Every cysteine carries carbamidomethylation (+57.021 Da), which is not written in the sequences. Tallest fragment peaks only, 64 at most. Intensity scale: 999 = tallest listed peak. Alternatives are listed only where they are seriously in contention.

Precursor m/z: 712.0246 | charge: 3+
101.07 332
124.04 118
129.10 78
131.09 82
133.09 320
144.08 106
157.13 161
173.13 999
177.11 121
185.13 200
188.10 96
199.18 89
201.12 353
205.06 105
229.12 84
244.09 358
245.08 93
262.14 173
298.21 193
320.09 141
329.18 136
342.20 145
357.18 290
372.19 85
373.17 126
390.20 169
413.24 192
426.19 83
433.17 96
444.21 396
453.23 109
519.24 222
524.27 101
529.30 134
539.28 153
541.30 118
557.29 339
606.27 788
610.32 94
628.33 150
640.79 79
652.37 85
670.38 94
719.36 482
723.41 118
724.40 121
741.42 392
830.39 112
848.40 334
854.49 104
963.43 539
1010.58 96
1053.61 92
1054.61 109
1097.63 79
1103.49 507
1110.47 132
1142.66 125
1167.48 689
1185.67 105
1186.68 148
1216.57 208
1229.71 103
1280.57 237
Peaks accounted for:
* 262.14 = y2 +DK
* 390.20 = y3 +Q
* 519.24 = y4 +E
* 606.27 = y5 +S
* 719.36 = y6 +L
* 848.40 = y7 +E
* 963.43 = y8 +D
* 1110.47 = y9 +M[+15.9949]
* 1167.48 = y10 +G
* 1280.57 = y11 +L
* 640.79 = y11^2
* 201.12 = b2 +SL
* 329.18 = b3 +Q
* 444.21 = b4 +D
* 557.29 = b5 +I
* 670.38 = b6 +I
* 741.42 = b7 +A
* 854.49 = b8 +I
* 129.10 = y1-H2O
* 372.19 = y3-H2O
* 373.17 = y3-NH3
* 830.39 = y7-H2O
* 1103.49 = y10-CH4SO
* 1216.57 = y11-CH4SO
* 426.19 = b4-H2O
* 539.28 = b5-H2O
* 652.37 = b6-H2O
* 723.41 = b7-H2O
* 724.40 = b7-NH3
* 173.13 = a2
* 529.30 = a5
* 157.13 = internal IA-CO
* 185.13 = internal IA
* 205.06 = internal GM[+15.9949]
* 229.12 = internal DI
* 244.09 = internal QD
* 245.08 = internal DE
* 298.21 = internal IIA
* 320.09 = internal GM[+15.9949]D
* 342.20 = internal DII
* 357.18 = internal LQD
* 413.24 = internal DIIA
* 433.17 = internal LGM[+15.9949]D
* 101.07 = Q immonium
Proposed sequence: SLQDIIAILGM[+15.9949]DELSEQDK
Conf.: 99%
Alternatives: none
PTMs: oxidation on M11 | Calculated monoisotopic mass: 2133.0511 Da | Error: +0.4 ppm | Intensity explained: 82% | Protein match: ATP synthase subunit beta, mitochondrial (ATP2, P00830) | Residues: 416-434 | Species: Saccharomyces cerevisiae | Measured neutral mass: 2133.052 Da | Residues the ladder does not order: S1-L2, D18-K19

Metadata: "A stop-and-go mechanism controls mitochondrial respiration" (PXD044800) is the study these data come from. Sample species: Saccharomyces cerevisiae. Experimental condition: material: mitochondria. The enzyme used for digestion was trypsin. Spectra were acquired on Orbitrap Exploris 480.